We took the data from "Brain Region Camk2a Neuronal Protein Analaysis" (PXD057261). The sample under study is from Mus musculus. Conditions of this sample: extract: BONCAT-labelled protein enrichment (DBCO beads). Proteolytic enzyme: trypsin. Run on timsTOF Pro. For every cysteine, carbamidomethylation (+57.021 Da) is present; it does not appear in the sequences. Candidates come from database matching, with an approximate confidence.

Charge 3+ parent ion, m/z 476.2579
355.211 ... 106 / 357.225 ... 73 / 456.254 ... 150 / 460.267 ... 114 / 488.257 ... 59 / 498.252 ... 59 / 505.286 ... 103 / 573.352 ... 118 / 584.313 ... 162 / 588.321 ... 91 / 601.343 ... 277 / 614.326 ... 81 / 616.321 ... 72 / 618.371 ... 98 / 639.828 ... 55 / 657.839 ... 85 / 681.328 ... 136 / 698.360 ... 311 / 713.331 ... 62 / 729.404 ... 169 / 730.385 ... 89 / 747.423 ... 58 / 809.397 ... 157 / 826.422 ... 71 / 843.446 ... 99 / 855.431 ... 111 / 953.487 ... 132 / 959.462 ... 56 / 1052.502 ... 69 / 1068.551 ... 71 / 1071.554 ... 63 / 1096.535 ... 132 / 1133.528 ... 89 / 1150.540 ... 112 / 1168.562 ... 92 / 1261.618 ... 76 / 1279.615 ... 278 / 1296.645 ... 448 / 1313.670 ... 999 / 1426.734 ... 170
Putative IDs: {"LSRPFQNQTHAK": "very high, 99%"}
Elemental formula: C62H99N21O18
Monoisotopic mass: 1425.7477 Da
Share of listed intensity explained: 59%
Bonds covered: 7 of 11
Measured neutral mass: 1425.752 Da
Residues whose order the peaks leave open: S2-R3, P4-F5, H10-K12
Assigned peaks: 355.211 [y3] | 357.225 [b3] | 456.254 [y4] | 573.352 [a5] | 584.313 [y5] | 601.343 [b5] | 681.328 [y6-NH3] | 698.360 [y6] | 729.404 [b6] | 809.397 [y7-NH3] | 826.422 [y7] | 843.446 [b7] | 953.487 [b8-H2O] | 1296.645 [y11-NH3] | 1313.670 [y11]